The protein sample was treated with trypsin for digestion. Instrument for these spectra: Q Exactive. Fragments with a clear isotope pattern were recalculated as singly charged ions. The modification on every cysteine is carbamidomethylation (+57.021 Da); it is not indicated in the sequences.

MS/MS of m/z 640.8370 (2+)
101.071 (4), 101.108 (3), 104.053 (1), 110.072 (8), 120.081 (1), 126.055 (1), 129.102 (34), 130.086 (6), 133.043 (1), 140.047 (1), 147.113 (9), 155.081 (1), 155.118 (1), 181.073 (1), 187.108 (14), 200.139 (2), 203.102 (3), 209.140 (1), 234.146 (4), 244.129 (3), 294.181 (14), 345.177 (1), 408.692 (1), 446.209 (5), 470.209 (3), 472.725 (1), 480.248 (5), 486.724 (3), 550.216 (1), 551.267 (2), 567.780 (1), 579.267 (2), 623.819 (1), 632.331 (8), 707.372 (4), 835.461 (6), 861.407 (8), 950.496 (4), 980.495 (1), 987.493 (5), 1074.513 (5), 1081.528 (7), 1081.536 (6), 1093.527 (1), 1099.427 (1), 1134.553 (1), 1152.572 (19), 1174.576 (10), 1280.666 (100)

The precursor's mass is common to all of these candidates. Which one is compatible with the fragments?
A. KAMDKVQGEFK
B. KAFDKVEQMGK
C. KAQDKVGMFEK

Pick A, KAMDKVQGEFK. Matched b and y ion counts: 13 for A, 6 for B and 6 for C.

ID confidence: 99%
Fragment ions:
1280.666	precursor
129.102	y1-H2O
1152.572	y10
294.181	y2
147.113	y1
632.331	precursor-NH3^2
1081.536	y9
835.461	y7
130.086	y1-NH3
480.248	y4
446.209	b4
987.493	b9
101.071	imm(Q)
950.496	y8
707.372	y6
101.108	a1
200.139	b2
567.780	b10^2
104.053	imm(M)
120.081	imm(F)
1134.553	b10